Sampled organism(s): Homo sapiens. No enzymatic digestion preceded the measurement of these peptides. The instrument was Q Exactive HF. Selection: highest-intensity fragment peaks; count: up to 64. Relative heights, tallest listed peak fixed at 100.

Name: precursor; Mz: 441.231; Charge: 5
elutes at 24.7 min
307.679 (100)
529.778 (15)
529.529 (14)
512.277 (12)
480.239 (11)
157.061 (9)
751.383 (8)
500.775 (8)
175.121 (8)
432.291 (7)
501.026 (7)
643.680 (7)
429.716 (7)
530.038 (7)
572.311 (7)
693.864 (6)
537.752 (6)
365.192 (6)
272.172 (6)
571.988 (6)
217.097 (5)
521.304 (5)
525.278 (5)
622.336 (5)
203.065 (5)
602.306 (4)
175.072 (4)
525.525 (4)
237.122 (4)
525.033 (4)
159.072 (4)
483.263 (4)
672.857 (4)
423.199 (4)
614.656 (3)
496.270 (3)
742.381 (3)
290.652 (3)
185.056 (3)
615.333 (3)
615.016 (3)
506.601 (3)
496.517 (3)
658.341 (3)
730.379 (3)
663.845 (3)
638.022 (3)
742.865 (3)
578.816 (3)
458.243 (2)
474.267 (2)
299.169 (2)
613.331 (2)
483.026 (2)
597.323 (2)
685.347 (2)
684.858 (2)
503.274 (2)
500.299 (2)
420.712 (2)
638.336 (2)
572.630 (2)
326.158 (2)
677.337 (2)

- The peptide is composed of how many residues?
  18 residues in total.

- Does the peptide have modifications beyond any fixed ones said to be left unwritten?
  None to report.

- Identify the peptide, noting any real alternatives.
  SDASKKRLIEDTEDWRPR
Confidence: almost certain
Other candidates: none

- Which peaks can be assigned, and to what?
  307.679 y4²⁺
480.239 y7²⁺
175.121 y1
643.680 y15³⁺
429.716 y6²⁺
537.752 y8²⁺
365.192 y5²⁺
272.172 y2
622.336 b11²⁺
203.065 b2
175.072 a2
672.857 b12²⁺
185.056 b2-H2O
663.845 b12-H2O²⁺
299.169 y4-NH3²⁺
613.331 b11-H2O²⁺
597.323 y4-NH3
500.299 b9²⁺
420.712 y6-H2O²⁺

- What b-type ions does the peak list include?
  b2, b9, b11 and b12.

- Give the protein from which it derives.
  PDZ and LIM domain protein 5 (PDLIM5, Q96HC4), residues 257 to 274.

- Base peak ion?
  The ion y4²⁺ gives the peak at m/z 307.679; it corresponds to the last 4 residues (WRPR), charge 2+.